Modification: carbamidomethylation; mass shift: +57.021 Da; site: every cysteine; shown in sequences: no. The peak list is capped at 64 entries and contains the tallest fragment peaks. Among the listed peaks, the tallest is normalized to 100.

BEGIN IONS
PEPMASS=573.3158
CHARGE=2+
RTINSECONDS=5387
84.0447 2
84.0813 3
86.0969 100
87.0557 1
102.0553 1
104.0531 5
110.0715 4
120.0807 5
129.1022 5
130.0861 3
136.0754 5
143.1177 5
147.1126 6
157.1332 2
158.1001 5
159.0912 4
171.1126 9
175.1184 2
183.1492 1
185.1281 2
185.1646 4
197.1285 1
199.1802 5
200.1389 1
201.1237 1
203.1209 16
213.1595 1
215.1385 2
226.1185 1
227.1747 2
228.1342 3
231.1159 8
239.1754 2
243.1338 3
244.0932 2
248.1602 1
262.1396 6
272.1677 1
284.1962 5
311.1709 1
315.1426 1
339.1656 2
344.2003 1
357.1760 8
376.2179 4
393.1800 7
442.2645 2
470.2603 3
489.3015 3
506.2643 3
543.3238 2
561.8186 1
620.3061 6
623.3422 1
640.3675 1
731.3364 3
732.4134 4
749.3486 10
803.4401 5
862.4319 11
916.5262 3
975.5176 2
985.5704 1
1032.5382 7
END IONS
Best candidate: IGIIENLMDK [firm]
Modified residues: none
Monoisotopic mass: 1144.6162 Da
Error: +0.7 ppm
Share of listed intensity explained: 71%
Observed mass: 1144.617 Da
Assigned peaks: 84.0447 (E-H2O immonium) | 84.0813 (K-NH3 immonium) | 86.0969 (L/I immonium) | 87.0557 (N immonium) | 102.0553 (E immonium) | 104.0531 (M immonium) | 129.1022 (y1-H2O) | 130.0861 (y1-NH3) | 143.1177 (a2) | 147.1126 (y1) | 171.1126 (b2) | 199.1802 (II-CO internal) | 200.1389 (NL-CO internal) | 215.1385 (IE-CO internal) | 227.1747 (II internal) | 228.1342 (NL internal) | 243.1338 (IE internal) | 244.0932 (EN internal) | 262.1396 (y2) | 284.1962 (b3) | 339.1656 (IEN-H2O internal) | 357.1760 (IEN internal) | 393.1800 (y3) | 470.2603 (IIEN internal) | 506.2643 (y4) | 620.3061 (y5) | 623.3422 (b6-NH3) | 640.3675 (b6) | 731.3364 (y6-H2O) | 749.3486 (y6) | 862.4319 (y7) | 975.5176 (y8) | 1032.5382 (y9)

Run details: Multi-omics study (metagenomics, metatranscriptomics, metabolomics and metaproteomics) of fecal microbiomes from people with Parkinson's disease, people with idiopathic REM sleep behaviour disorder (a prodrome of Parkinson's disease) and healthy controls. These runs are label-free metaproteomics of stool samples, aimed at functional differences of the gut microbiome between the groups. Conditions of this sample: organism: human gut metagenome; material: feces. Digestion protease: trypsin. Spectra were acquired on Q Exactive HF.